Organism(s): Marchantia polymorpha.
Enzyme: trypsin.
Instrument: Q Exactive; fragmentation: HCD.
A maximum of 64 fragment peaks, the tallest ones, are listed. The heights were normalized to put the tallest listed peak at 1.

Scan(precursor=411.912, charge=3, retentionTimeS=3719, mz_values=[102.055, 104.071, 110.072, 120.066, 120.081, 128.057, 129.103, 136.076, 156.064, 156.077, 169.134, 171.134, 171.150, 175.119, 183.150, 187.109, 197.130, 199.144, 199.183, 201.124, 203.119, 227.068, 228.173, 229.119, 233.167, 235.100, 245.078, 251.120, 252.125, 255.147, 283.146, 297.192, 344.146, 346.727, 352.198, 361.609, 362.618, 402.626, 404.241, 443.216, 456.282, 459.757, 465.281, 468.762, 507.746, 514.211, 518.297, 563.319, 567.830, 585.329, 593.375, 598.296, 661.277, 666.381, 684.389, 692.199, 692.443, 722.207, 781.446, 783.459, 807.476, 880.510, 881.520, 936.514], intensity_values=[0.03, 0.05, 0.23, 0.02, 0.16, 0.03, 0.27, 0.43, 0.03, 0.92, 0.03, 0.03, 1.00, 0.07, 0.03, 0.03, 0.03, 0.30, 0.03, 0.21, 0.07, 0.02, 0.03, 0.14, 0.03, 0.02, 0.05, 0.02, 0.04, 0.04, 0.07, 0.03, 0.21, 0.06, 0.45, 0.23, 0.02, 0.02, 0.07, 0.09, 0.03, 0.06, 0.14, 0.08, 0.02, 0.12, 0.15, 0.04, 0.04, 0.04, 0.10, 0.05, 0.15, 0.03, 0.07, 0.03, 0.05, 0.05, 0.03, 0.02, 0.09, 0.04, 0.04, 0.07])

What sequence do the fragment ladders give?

Since the precursor at m/z 411.912 has charge 3+, its neutral mass is 1232.714 Da.

Reading the y ions from the C-terminus, with water plus a proton (19.018) as the start:
y1 156.077: +137.059 = H
y2 255.147: +99.070 = V
y3 352.198: +97.051 = P
y4 465.281: +113.083 = L/I
y5 593.375: +128.094 = K
y6 692.443: +99.068 = V
y7 807.476: +115.033 = D
y8 936.514: +129.038 = E
Intact peptide (MH+) less the final y ion: 297.21 = residues left unassigned

So far the sequence reads <gap 297.21>EDVKLPVH, with masses in place of the unread parts. L is written for L/I.

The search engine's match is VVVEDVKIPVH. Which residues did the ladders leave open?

The gap of 297.21 is VVV, calculated 297.205.
Whole peptide: calculated 1232.713 Da, measured 1232.714.

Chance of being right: 99%
Annotation:
| m/z | ion |
|---|---|
| 171.150 | a2 |
| 156.077 | y1 |
| 352.198 | y3 |
| 199.144 | b2 |
| 110.072 | immonium H |
| 201.124 | int. VE-CO |
| 344.146 | int. VED |
| 518.297 | y9++ |
| 465.281 | y4 |
| 229.119 | int. VE |
| 593.375 | y5 |
| 807.476 | y7 |
| 443.216 | int. VVED |
| 468.762 | y8++ |
| 404.241 | y7++ |
| 936.514 | y8 |
| 346.727 | y6++ |
| 459.757 | y8-H2O++ |
| 692.443 | y6 |
| 245.078 | int. ED |
| 255.147 | y2 |
| 567.830 | y10++ |
| 102.055 | immonium E |
| 228.173 | int. VK |
| 297.192 | y5++ |
| 169.134 | int. PV-CO |
| 197.130 | int. PV |
| 456.282 | int. DVKI |
| 227.068 | int. ED-H2O |